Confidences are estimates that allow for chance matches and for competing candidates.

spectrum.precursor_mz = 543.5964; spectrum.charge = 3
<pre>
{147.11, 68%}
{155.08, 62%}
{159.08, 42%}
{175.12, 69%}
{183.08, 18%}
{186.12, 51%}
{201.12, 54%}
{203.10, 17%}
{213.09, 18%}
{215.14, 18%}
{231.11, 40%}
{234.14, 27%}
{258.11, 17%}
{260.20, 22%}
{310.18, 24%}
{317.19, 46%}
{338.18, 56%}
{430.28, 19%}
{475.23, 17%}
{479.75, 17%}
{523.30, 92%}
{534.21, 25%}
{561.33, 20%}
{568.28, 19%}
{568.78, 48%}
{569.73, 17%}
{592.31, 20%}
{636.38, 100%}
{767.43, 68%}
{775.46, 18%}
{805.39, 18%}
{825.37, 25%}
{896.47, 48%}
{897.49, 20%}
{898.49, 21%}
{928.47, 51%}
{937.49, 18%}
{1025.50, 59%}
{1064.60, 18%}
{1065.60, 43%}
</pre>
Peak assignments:
- y1, 175.12
- y2, 338.18
- y3, 523.30
- y4, 636.38
- y5, 767.43
- y6, 896.47
- y7, 1025.50
- y8-H2O^2+, 568.28
- y8-NH3^2+, 568.78
- b2-NH3, 183.08
Interpretation: QAEFQEEMLK[Carbamidomethyl]YR (probable)
Formula: C71H109N19O23S; Theoretical neutral mass: 1627.7664 Da; Precursor mass error: +0.6 ppm; Explained intensity: 40%; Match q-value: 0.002; Observed mass: 1627.767 Da

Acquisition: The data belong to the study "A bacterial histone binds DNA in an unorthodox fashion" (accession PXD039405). Proteolytic enzyme: trypsin. Spectra were acquired by HCD fragmentation.